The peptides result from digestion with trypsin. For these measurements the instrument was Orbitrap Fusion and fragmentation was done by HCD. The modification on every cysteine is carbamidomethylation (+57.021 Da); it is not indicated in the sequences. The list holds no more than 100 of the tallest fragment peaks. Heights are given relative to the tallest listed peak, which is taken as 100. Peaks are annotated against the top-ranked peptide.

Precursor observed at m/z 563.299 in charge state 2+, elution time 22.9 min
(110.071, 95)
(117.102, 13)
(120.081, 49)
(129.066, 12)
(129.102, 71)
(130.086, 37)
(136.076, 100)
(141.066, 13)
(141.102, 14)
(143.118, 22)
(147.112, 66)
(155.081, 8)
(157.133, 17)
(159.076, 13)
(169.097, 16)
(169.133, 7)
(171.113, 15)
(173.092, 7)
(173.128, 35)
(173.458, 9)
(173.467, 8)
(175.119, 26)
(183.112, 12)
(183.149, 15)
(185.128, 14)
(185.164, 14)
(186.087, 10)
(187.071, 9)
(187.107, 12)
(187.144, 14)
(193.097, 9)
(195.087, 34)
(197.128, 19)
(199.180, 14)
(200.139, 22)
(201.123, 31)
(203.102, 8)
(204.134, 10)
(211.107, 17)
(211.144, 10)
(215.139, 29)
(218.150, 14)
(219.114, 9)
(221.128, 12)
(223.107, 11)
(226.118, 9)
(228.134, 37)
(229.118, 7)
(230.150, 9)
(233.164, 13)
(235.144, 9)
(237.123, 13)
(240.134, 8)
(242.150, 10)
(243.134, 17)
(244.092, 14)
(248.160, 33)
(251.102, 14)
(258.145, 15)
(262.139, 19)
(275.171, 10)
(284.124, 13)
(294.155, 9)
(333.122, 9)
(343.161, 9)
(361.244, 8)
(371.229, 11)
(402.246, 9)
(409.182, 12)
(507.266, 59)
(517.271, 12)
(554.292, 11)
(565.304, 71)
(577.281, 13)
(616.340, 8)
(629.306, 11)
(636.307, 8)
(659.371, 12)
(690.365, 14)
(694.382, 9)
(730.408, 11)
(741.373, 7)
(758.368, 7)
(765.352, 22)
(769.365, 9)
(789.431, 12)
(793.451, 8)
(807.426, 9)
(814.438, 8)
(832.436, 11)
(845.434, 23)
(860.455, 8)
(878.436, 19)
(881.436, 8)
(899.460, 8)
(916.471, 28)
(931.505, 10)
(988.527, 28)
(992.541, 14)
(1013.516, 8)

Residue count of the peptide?
A total of 10 residues.

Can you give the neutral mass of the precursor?
1124.583 Da, calculated as (m/z − 1.00728) × 2.

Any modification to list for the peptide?
None.

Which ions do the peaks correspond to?
ion	m/z
y1 +K	147.112
y2 +T	248.160
y3 +L	361.244
y7	832.436
y8 +V	931.505
y9 +G	988.527
b2 +HG	195.087
b3 +V	294.155
b4 +D	409.182
b6 +LN	636.307
b7 +E	765.352
b8 +L	878.436
y1-18	129.102
y1-17	130.086
y2-18	230.150
p-18^2	554.292
int DLN	343.161
immonium H	110.071

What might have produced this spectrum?
HGVDLNELTK
Probability: 0.99
Likely also present: LPADAAEAIQK (2+, m/z 563.81): b2 211.144, y2 275.171, y6 659.371, y7 730.408, y8 845.434, y9 916.471